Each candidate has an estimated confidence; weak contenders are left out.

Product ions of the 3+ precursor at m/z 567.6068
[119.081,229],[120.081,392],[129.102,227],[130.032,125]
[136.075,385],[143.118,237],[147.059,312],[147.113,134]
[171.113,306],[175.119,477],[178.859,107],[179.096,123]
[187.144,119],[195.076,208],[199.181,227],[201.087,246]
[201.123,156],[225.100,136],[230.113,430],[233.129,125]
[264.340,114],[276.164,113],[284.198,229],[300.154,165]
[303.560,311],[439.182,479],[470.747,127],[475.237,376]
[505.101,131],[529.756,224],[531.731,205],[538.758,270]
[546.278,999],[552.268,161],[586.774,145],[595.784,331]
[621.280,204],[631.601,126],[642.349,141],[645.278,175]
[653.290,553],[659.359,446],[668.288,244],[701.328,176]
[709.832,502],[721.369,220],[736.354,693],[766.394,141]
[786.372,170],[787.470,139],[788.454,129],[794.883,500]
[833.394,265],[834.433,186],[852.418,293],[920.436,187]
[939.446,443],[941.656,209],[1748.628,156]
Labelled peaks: 546.28 -> y4, 736.35 -> y12++, 439.18 -> int PPED, 175.12 -> y1, 659.36 -> y5, 230.11 -> b2, 475.24 -> y3, 833.39 -> y6, 668.29 -> b6, 920.44 -> y7, 552.27 -> int PPEDI
Proposed sequence: TQPPEDISC(pam)IAWNR [0.99]
Modifications: propionamide on C9
Matched intensity: 31%
Bond coverage: 8 of 13
From protein: Protein transport protein Sec31A (SEC31A, A0AAA9SZZ0)
Species: Bos taurus
Neutral mass: 1699.799 Da
Residues whose order the peaks leave open: T1-Q2, P3-D6, W12-N13

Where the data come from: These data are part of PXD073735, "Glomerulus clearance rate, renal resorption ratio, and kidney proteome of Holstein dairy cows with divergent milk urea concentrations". Organism: Bos taurus. Recorded for this sample: strain: German Holstein; material: kidney cortex and medulla; medium: total mixed ration, 15% crude protein. Protein cleavage by trypsin. Instrument: Q Exactive HF.